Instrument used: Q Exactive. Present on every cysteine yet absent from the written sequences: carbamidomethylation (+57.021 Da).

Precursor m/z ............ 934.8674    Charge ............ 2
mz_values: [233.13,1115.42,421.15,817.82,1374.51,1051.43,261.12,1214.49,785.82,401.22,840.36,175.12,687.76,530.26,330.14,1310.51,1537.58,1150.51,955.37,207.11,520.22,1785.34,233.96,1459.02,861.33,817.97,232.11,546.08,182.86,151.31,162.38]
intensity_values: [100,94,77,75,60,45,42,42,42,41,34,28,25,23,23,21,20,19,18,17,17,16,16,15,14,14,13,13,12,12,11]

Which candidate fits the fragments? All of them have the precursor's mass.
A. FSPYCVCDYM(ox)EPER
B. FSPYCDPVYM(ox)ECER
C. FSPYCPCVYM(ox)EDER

A, sequence FSPYCVCDYM(ox)EPER. b and y ions with a match: 12 for A, 7 for B and 7 for C.

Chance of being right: 99%
Fragment annotation: 175.12 (y1) | 401.22 (y3) | 530.26 (y4) | 840.36 (y6) | 955.37 (y7) | 1115.42 (y8) | 1214.49 (y9) | 1374.51 (y10) | 687.76 (y10 2+) | 1537.58 (y11) | 817.82 (y12 2+) | 861.33 (y13 2+) | 1051.43 (y8-CH4SO) | 1310.51 (y10-CH4SO) | 785.82 (y12-CH4SO 2+) | 207.11 (a2) | 233.13 (internal PY-CO) | 261.12 (internal PY) | 421.15 (internal PYC) | 520.22 (internal PYCV)